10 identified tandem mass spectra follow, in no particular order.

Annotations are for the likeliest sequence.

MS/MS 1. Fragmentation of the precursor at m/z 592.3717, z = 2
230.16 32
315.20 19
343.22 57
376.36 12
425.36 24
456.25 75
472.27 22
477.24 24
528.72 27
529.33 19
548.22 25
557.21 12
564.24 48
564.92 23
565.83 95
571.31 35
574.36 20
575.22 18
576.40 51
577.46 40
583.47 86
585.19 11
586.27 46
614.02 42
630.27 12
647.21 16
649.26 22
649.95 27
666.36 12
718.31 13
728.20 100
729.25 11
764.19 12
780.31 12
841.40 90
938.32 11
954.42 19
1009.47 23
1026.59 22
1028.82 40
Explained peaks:
| m/z | ion |
|---|---|
| 728.20 | y7+ |
| 841.40 | y8+ +L |
| 343.22 | b1+ +(+229.16)-I |
| 456.25 | b2+ +L |
| 666.36 | b4+ +PL |
| 780.31 | b5+ +N |
| 1009.47 | b8+ +SAA |
| 315.20 | a1+ |
| 583.47 | prec-H2O++ |
| 729.25 | y7+ M+1 |
Candidates:
- (+229.16)-ILPLNSAAR (0.99)

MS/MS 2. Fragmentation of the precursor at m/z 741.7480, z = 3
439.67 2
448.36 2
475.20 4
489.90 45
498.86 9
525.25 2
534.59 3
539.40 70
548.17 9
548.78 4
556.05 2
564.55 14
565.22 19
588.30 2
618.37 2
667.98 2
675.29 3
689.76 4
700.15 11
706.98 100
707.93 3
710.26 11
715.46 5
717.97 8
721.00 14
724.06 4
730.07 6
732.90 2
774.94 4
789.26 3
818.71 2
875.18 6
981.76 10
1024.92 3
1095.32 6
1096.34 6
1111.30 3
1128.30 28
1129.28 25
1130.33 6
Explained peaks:
| m/z | ion |
|---|---|
| 475.20 | y4+ |
| 675.29 | y6+ +SL |
| 789.26 | y7+ +N |
| 1128.30 | y10+ +PEL |
| 565.22 | y10++ |
| 721.00 | y13++ +LTV |
| 498.86 | b7++ |
| 1095.32 | b8+ +V |
| 548.17 | b8++ |
| 717.97 | b11++ +PEL |
| 774.94 | b12++ +N |
| 981.76 | b16++ |
| 1024.92 | b17++ +S |
| 1129.28 | y10+ M+1 |
Candidates:
- (+229.16)-HQLSSLTVPELNSLNVSR (0.99)

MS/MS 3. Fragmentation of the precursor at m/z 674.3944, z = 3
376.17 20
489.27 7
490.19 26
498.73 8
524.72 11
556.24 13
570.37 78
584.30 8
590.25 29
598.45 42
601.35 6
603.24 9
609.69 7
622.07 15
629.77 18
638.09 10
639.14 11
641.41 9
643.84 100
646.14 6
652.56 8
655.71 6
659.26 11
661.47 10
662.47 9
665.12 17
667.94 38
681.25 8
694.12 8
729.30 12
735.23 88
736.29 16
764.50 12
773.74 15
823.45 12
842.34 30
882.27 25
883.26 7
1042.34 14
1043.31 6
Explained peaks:
| m/z | ion |
|---|---|
| 376.17 | y1+ +K(+229.16) |
| 735.23 | y4+ +PYV |
| 882.27 | y5+ +F |
| 1042.34 | y6+ +C(+57.02) |
| 590.25 | y7++ +H |
| 729.30 | b5+ |
| 842.34 | b6+ +I |
| 490.19 | b7++ +H |
| 570.37 | b8++ +C(+57.02) |
| 643.84 | b9++ +F |
| 773.74 | b11++ +PY |
| 823.45 | b12++ +V |
| 667.94 | prec-H2O+++ |
| 736.29 | y4+ M+1 |
| 883.26 | y5+ M+1 |
| 1043.31 | y6+ M+1 |
Candidates:
- (+229.16)-TILTAIHC(+57.02)FPYVK(+229.16) (0.99)

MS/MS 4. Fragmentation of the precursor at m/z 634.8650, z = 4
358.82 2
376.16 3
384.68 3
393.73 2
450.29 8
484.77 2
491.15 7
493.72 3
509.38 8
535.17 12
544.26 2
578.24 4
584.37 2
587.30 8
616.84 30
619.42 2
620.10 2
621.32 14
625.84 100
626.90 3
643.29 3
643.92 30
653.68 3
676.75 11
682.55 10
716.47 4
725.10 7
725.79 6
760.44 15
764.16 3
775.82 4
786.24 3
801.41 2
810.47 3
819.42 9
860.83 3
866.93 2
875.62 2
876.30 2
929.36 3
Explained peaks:
| m/z | ion |
|---|---|
| 376.16 | y1+ +K(+229.16) |
| 491.15 | y2+ +D |
| 578.24 | y3+ +S |
| 509.38 | y7++ |
| 587.30 | y8++ +R |
| 643.92 | y9++ +L |
| 775.82 | y11++ +TY |
| 819.42 | y12++ +S |
| 786.24 | b5+ |
| 625.84 | b9++ |
| 682.55 | b10++ +L |
| 760.44 | b11++ +R |
| 929.36 | b14++ +PLQ |
| 616.84 | b9-H2O++ |
Candidates:
- (+229.16)-ELQSVLSTYLRPLQTSDK(+229.16) (0.99)

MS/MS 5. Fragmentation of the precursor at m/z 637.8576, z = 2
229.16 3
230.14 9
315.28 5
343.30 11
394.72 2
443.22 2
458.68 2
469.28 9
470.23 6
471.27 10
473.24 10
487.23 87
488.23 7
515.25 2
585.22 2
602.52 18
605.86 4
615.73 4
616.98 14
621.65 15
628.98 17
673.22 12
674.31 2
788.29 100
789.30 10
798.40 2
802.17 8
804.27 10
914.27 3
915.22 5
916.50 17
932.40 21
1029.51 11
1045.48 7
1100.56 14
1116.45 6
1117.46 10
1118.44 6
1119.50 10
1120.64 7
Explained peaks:
| m/z | ion |
|---|---|
| 487.23 | y4+ |
| 804.27 | y7+ +MAD |
| 932.40 | y8+ +Q |
| 343.30 | b1+ +(+229.16)-L |
| 471.27 | b2+ +Q |
| 788.29 | b5+ +MAD |
| 916.50 | b6+ +Q |
| 1029.51 | b7+ +I |
| 1100.56 | b8+ +A |
| 229.16 | y2-NH3+ |
| 469.28 | y4-H2O+ |
| 914.27 | y8-H2O+ |
| 315.28 | a1+ |
| 443.22 | a2+ |
| 602.52 | b3+ or y5+ |
| 673.22 | y6+ or b4+ |
| 628.98 | prec-H2O++ |
| 488.23 | y4+ M+1 |
| 789.30 | b5+ M+1 |
Candidates:
- (+229.16)-LQMADQIAR (0.99)

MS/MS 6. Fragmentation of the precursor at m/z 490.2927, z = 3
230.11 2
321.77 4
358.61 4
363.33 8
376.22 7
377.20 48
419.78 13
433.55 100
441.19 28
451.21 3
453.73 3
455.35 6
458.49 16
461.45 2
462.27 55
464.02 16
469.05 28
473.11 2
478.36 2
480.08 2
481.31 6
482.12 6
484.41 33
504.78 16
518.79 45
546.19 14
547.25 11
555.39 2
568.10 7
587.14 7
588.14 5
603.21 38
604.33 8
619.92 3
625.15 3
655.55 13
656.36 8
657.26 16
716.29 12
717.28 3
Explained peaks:
| m/z | ion |
|---|---|
| 376.22 | y1+ +K(+229.16) |
| 546.19 | y3+ +LG |
| 603.21 | y4+ +G |
| 716.29 | y5+ +L |
| 358.61 | y5++ |
| 451.21 | y7++ +GQ |
| 568.10 | b3+ +(+229.16)-NSH |
| 625.15 | b4+ +G |
| 377.20 | b5++ +Q |
| 433.55 | b6++ +L |
| 462.27 | b7++ +G |
| 518.79 | b8++ +L |
| 484.41 | prec-H2O+++ |
| 604.33 | y4+ M+1 |
| 717.28 | y5+ M+1 |
Candidates:
- (+229.16)-NSHGQLGLGK(+229.16) (0.99)

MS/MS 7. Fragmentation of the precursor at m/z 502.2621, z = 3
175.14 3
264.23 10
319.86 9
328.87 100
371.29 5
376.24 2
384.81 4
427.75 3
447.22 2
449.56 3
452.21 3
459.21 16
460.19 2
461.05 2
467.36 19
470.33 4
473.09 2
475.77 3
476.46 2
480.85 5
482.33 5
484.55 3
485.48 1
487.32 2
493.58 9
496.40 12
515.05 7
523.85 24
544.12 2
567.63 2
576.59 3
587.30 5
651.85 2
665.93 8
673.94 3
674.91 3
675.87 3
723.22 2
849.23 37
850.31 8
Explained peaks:
| m/z | ion |
|---|---|
| 175.14 | y1+ +R |
| 371.29 | y3+ +PV |
| 264.23 | y4++ +R |
| 328.87 | y5++ +E |
| 523.85 | y8++ +QFD |
| 459.21 | b2+ +(+229.16)-ND |
| 587.30 | b3+ +Q |
| 849.23 | b5+ +FD |
| 665.93 | b9++ |
| 319.86 | y5-H2O++ |
| 480.85 | b6-H2O++ |
| 496.40 | prec-H2O+++ |
| 460.19 | b2+ M+1 |
| 850.31 | b5+ M+1 |
Candidates:
- (+229.16)-NDQFDERPVR (0.99)

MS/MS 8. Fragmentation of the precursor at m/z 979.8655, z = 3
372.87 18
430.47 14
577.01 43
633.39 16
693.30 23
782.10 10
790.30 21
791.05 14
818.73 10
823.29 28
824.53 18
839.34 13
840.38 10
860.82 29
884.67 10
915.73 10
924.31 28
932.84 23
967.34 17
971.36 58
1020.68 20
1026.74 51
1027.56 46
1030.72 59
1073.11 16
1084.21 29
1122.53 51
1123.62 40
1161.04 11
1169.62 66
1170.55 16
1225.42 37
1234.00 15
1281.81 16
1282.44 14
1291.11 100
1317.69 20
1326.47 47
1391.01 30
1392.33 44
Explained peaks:
| m/z | ion |
|---|---|
| 372.87 | y4++ |
| 430.47 | y5++ +D |
| 1291.11 | y20++ |
| 860.82 | y20+++ |
| 693.30 | b4+ |
| 790.30 | b5+ +P |
| 1225.42 | y19++ or b19++ |
| 1281.81 | b20++ or y20-H2O++ |
Candidates:
- (+229.16)-QMGFPLIYVEAEQVEDDRVLK(+229.16) (0.90)

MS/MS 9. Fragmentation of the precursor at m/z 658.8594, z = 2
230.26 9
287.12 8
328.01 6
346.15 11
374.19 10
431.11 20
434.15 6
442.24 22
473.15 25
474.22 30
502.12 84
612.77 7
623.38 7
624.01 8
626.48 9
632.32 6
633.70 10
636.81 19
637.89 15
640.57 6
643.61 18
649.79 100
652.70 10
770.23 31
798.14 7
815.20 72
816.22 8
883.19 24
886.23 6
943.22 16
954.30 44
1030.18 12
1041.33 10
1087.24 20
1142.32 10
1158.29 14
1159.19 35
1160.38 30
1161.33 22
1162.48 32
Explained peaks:
| m/z | ion |
|---|---|
| 434.15 | y4+ |
| 815.20 | y8+ |
| 886.23 | y9+ +A |
| 943.22 | y10+ +G |
| 1030.18 | y11+ +S |
| 287.12 | b1+ +(+229.16)-G |
| 374.19 | b2+ +S |
| 431.11 | b3+ +G |
| 502.12 | b4+ +A |
| 770.23 | b7+ +PGN |
| 883.19 | b8+ +L |
| 954.30 | b9+ +A |
| 1041.33 | b10+ +S |
| 1142.32 | b11+ +T |
| 798.14 | y8-NH3+ |
| 346.15 | a2+ |
| 474.22 | a4+ |
| 649.79 | prec-H2O++ |
| 816.22 | y8+ M+1 |
Candidates:
- (+229.16)-GSGAPGNLASTR (0.99)

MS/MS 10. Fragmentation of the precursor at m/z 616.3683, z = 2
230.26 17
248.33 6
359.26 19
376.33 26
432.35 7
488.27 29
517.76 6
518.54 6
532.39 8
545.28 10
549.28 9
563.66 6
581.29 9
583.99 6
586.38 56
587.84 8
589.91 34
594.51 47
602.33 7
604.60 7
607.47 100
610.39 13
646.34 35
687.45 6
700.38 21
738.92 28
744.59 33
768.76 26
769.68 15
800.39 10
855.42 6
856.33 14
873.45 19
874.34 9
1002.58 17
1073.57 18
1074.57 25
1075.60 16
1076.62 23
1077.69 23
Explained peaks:
| m/z | ion |
|---|---|
| 376.33 | y1+ +K(+229.16) |
| 586.38 | y3+ +PL |
| 687.45 | y4+ +T |
| 744.59 | y5+ +G |
| 873.45 | y6+ +E |
| 359.26 | b1+ +(+229.16)-E |
| 488.27 | b2+ +E |
| 545.28 | b3+ +G |
| 646.34 | b4+ +T |
| 856.33 | b6+ +PL |
| 855.42 | y6-H2O+ |
| 607.47 | prec-H2O++ |
| 874.34 | y6+ M+1 |
Candidates:
- (+229.16)-EEGTPLK(+229.16) (0.99)

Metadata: Sample: Mus musculus. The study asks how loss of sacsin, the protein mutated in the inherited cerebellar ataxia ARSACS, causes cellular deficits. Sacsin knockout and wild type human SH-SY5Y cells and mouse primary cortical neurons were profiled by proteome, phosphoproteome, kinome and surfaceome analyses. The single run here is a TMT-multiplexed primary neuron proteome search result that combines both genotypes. Protease: trypsin. Fragmentation = CID. Fragments were measured at unit resolution, so match them within 0.5 m/z.